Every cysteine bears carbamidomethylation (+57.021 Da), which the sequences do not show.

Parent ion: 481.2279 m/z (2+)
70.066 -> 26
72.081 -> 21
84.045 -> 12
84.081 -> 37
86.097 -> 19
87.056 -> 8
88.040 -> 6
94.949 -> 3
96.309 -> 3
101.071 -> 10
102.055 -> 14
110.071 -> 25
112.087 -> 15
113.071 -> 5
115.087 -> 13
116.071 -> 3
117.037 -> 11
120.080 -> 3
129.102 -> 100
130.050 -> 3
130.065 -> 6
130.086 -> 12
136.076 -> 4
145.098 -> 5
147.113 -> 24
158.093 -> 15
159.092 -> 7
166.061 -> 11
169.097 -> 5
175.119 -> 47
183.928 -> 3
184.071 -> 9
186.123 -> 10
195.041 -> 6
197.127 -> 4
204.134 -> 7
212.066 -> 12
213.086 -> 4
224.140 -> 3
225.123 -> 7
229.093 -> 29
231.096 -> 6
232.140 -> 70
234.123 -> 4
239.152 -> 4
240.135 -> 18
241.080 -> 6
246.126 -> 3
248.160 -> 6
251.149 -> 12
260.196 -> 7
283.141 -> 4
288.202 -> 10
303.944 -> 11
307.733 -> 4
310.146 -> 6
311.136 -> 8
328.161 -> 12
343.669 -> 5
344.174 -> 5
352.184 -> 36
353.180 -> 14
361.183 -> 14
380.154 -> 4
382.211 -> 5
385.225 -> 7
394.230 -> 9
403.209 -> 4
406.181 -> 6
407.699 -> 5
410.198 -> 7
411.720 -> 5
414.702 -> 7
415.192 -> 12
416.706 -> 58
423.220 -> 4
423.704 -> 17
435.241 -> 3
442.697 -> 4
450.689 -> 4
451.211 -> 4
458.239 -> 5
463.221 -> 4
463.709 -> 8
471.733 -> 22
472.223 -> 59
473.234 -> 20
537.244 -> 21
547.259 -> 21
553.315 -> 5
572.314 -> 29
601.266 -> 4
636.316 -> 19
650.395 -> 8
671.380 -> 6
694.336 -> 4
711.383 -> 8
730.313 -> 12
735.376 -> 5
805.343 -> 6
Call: EERWEGR (near certain)
Chemical formula: C40H60N14O14
Theoretical neutral mass: 960.4413 Da
Precursor error: -0.1 ppm
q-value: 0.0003
Source protein: Titin (Ttn, A2ASS6)
Residues: 372-378
Species: Mus musculus
Order not shown by the fragments: none
Fragment assignments: 175.12 -> y_1 +R; 232.14 -> y_2 +G; 361.18 -> y_3 +E; 547.26 -> y_4 +W; 352.18 -> y_5²⁺ +R; 416.71 -> y_6²⁺ +E; 415.19 -> b_3 +EER; 601.27 -> b_4 +W; 730.31 -> b_5 +E; 158.09 -> y_1-NH3; 343.67 -> y_5-NH3²⁺; 407.70 -> y_6-H2O²⁺; 241.08 -> b_2-H2O; 102.06 -> a_1; 231.10 -> a_2; 472.22 -> precursor-H2O²⁺; 84.05 -> imm. E-H2O; 112.09 -> imm. R-NH3; 159.09 -> imm. W

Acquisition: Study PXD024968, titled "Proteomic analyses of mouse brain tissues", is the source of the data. Species sampled: Mus musculus. The protease here was trypsin. Peptides were fragmented with HCD and the spectra were recorded on Q Exactive HF.